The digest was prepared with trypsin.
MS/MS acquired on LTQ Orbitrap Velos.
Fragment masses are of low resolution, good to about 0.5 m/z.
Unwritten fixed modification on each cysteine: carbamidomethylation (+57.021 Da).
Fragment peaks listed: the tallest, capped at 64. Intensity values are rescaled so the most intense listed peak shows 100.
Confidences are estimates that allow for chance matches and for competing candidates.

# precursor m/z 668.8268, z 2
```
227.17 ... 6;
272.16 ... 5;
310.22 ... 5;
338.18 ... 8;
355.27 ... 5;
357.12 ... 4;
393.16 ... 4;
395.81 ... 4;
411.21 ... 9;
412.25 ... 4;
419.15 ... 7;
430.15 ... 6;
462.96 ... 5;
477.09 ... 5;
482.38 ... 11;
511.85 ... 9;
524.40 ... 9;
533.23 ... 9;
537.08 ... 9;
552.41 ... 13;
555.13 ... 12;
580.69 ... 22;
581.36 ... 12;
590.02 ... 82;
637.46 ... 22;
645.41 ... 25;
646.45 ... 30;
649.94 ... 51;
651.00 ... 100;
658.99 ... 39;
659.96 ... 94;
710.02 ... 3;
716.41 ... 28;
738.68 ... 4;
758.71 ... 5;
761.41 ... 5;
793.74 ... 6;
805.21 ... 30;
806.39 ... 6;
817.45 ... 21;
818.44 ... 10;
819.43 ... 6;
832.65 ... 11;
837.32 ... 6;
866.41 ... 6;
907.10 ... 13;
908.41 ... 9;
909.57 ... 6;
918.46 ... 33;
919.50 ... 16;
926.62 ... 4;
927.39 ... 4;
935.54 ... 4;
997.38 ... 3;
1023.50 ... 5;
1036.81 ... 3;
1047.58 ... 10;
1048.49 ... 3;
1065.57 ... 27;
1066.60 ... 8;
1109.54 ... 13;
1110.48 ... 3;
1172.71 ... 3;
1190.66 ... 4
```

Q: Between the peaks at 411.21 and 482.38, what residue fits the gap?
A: The gap amounts to 71.17; the matching residue is alanine (A) at residue mass 71.04.

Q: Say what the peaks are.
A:
272.16 → b3
310.22 → y2
411.21 → y3
419.15 → b4
482.38 → y4
524.40 → y9-H2O(2+)
533.23 → y9(2+)
590.02 → y10(2+)
645.41 → y5
659.96 → p-H2O(2+)
716.41 → y6
817.45 → y7
818.44 → y7 isotope
908.41 → b9-H2O
909.57 → b9-H2O isotope
918.46 → y8
919.50 → y8 isotope
926.62 → b9
1047.58 → y9-H2O
1065.57 → y9
1066.60 → y9 isotope
1172.71 → b11-H2O
1190.66 → b11

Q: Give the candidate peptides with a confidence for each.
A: SALM[Oxidation]TTAYATYK
Confidence: 99%